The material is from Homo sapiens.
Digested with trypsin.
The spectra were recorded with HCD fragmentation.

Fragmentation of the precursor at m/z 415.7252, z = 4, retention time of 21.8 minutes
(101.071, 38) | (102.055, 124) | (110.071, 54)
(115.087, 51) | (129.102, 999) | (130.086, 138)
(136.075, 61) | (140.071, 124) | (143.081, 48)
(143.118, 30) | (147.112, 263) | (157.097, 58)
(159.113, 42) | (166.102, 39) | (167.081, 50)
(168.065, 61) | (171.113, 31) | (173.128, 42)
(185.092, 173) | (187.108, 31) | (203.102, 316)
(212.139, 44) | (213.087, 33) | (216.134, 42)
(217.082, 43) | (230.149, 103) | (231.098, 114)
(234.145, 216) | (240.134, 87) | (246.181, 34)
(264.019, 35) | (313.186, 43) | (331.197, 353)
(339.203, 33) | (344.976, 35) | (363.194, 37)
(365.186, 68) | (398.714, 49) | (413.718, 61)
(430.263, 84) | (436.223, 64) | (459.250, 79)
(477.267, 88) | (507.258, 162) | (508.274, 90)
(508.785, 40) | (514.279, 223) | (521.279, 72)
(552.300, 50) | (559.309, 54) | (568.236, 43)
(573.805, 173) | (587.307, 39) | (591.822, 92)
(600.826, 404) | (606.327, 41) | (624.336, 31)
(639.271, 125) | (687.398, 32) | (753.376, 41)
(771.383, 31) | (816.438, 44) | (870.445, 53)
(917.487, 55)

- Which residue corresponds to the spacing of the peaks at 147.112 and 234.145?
  The residue mass of serine (S) is 87.032, which matches the gap of 87.033.

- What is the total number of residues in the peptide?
  A total of 15 residues.

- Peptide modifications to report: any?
  No modifications to list.

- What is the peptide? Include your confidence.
  TETKPSVTEKEVPSK
Probability correct: 99%

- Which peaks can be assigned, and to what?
  102.055 imm. E; 129.102 y1-H2O; 130.086 y1-NH3; 147.112 y1; 157.097 y3-H2O²⁺; 159.113 int. SV-CO; 166.102 y3²⁺; 167.081 int. PS-H2O; 185.092 int. PS; 187.108 int. SV; 203.102 a2; 212.139 int. TK-H2O; 213.087 b2-H2O; 216.134 y2-H2O; 230.149 int. TK; 231.098 b2; 234.145 y2; 313.186 y3-H2O; 331.197 y3; 363.194 b7-H2O²⁺; 413.718 b8-H2O²⁺; 430.263 y4; 459.250 y8²⁺; 477.267 y13³⁺; 508.785 y9²⁺; 552.300 y10²⁺; 559.309 y5; 591.822 y11-H2O²⁺; 600.826 y11²⁺; 687.398 y6; 816.438 y7; 917.487 y8

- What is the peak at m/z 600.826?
  The identity of the m/z 600.826 peak is y11²⁺: the last 11 residues (PSVTEKEVPSK), charge 2+.